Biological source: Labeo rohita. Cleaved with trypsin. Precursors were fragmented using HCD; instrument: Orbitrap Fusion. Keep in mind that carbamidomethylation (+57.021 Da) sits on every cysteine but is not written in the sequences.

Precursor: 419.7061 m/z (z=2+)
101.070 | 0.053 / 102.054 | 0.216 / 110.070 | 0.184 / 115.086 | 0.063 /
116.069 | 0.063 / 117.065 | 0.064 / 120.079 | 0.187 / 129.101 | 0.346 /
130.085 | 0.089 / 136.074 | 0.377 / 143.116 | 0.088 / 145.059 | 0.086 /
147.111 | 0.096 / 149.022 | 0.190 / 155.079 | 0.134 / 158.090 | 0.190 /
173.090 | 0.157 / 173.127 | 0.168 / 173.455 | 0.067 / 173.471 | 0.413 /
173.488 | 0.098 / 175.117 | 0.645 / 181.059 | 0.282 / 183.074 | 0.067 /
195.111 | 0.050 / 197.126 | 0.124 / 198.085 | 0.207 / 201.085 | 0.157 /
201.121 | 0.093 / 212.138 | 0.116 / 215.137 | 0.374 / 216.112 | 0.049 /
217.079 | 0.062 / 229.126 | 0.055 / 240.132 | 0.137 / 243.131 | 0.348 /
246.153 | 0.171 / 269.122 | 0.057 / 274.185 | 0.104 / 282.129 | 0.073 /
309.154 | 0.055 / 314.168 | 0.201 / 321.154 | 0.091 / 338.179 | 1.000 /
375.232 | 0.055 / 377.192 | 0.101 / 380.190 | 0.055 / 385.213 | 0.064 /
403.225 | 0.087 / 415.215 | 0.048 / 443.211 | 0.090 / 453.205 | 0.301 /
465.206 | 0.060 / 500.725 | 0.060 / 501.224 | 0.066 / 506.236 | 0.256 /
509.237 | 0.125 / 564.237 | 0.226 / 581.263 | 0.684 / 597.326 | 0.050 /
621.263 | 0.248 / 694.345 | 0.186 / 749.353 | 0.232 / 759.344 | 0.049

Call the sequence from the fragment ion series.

The neutral mass of the precursor (m/z 419.7061, 2+) is 837.398 Da.

Series: y; read from: C-terminus; start: water plus a proton (19.018):
y1 175.117: +156.099 = R
y2 338.179: +163.062 = Y
y3 453.205: +115.026 = D
y4 581.263: +128.058 = Q
y5 694.345: +113.082 = L/I
MH+ - last y ion: 144.06 = a gap that may be G + S (this step gives no order)

b ions, from the N-terminus, starting at a proton (1.007):
b2 145.059: +144.052 = a gap that may be G + S (this step gives no order)
b? 501.224: +356.165 = a stretch that the mass alone does not identify
Difference between MH+ less water and the last b ion: 319.17 = a gap that may be R + Y (this step gives no order)

Sequence with mass gaps: {144.052}LQDYR. L stands for leucine or isoleucine, which have the same mass.

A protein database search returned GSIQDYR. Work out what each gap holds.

144.052 = GS (calculated 144.053)
Whole peptide: calculated 837.398 Da, measured 837.398.

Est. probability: 0.99
Peak assignments:
- 175.117: y1
- 338.179: y2
- 453.205: y3
- 581.263: y4
- 694.345: y5
- 145.059: b2
- 501.224: b5
- 158.090: y1-NH3
- 321.154: y2-NH3
- 564.237: y4-NH3
- 282.129: y4-H2O²⁺
- 240.132: b3-H2O
- 117.065: a2
- 101.070: imm Q
- 136.074: imm Y